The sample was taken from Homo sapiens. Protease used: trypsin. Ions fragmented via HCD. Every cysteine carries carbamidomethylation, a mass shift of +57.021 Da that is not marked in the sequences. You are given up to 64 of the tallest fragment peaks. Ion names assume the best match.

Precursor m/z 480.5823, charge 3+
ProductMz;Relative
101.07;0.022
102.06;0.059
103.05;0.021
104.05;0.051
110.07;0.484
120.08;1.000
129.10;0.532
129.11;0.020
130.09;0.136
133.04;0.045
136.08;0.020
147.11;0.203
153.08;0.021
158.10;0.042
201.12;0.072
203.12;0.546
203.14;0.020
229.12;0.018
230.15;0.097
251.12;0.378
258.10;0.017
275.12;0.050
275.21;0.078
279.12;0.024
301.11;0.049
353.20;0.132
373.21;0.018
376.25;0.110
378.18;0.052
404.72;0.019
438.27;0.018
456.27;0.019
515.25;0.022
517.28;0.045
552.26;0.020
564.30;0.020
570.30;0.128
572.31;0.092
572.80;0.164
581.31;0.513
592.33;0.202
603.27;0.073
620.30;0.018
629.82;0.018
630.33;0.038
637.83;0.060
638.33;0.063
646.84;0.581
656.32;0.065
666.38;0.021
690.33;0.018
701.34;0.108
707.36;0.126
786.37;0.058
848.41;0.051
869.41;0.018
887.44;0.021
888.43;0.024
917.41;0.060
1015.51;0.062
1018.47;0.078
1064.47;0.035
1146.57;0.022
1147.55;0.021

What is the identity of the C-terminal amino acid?
Lysine [K].

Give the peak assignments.
imm Q = 101.07, imm E = 102.06, imm M = 104.05, imm F = 120.08, y_1-H2O = 129.10, y_1-NH3 = 130.09, y_1 = 147.11, internal LD-CO = 201.12, internal LD = 229.12, internal TK = 230.15, a_2 = 251.12, y_2 = 275.21, b_2 = 279.12, y_3 = 376.25, y_9^2 = 517.28, y_10-H2O^2 = 572.31, y_10-NH3^2 = 572.80, y_10^2 = 581.31, y_5 = 592.33, b_5-NH3 = 603.27, b_5 = 620.30, y_11-H2O^2 = 637.83, y_11-NH3^2 = 638.33, y_11^2 = 646.84, y_6-NH3 = 690.33, y_6 = 707.36, b_7 = 848.41

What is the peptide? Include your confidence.
FMQRGLDSETKK (99%)